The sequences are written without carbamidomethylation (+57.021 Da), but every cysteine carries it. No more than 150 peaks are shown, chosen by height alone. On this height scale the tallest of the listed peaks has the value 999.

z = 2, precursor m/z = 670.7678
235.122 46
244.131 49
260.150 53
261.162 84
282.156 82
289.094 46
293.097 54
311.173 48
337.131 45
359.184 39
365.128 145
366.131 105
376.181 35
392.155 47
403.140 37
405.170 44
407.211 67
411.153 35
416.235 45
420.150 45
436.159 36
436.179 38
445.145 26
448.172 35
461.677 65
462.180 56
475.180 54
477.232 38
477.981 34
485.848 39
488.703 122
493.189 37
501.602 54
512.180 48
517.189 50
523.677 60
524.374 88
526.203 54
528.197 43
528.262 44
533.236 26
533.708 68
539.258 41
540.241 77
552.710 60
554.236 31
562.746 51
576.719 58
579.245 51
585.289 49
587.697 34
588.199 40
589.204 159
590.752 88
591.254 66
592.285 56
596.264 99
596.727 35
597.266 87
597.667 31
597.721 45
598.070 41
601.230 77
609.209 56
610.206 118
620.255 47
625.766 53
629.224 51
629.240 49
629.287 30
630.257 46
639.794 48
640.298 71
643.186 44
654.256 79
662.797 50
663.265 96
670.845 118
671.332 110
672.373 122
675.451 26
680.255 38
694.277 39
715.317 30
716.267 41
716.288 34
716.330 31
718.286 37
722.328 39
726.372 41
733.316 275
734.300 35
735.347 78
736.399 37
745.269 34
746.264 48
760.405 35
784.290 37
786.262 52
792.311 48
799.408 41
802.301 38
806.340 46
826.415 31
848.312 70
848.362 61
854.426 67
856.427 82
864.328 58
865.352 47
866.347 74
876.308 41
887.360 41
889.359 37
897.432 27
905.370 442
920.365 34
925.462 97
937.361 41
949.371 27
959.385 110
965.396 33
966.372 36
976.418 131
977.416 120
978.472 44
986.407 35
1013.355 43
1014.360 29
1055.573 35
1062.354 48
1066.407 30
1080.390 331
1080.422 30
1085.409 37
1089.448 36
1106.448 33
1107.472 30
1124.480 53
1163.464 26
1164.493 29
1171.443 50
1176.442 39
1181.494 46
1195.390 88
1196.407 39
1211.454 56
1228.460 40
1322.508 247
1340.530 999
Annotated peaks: 376.181 y3 +DNK | 596.264 y5 +GY | 733.316 y6 +H | 848.362 y7 +D | 905.370 y8 +G | 976.418 y9 +A | 488.703 y9 2+ | 590.752 y11 2+ +GF | 365.128 b3 +CGF | 436.159 b4 +A | 493.189 b5 +G | 745.269 b7 +DH | 802.301 b8 +G | 1080.390 b10 +YD | 597.721 b11 2+ +N | 244.131 y2-NH3 | 579.245 y5-NH3 | 715.317 y6-H2O | 716.288 y6-NH3 | 887.360 y8-H2O | 959.385 y9-NH3 | 1106.448 y10-NH3 | 1163.464 y11-NH3 | 475.180 b5-H2O | 784.290 b8-H2O | 1062.354 b10-H2O | 589.204 b11-NH3 2+ | 337.131 a3 | 1340.530 p | 591.254 y11 2+ iso1 | 977.416 y9 iso1
Suggested sequence: CGFAGDHGYDNK
Match confidence: 99%
Close rivals: none in contention
Mass error: -3.1 ppm; Bonds covered: 10 of 11; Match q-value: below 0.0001; Measured neutral mass: 1339.521 Da; Order taken from the database: G2-F3

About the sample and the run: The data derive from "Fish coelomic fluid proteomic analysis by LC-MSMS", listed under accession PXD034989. The protein sample was treated with trypsin for digestion. Measurements were performed with timsTOF Pro as the instrument.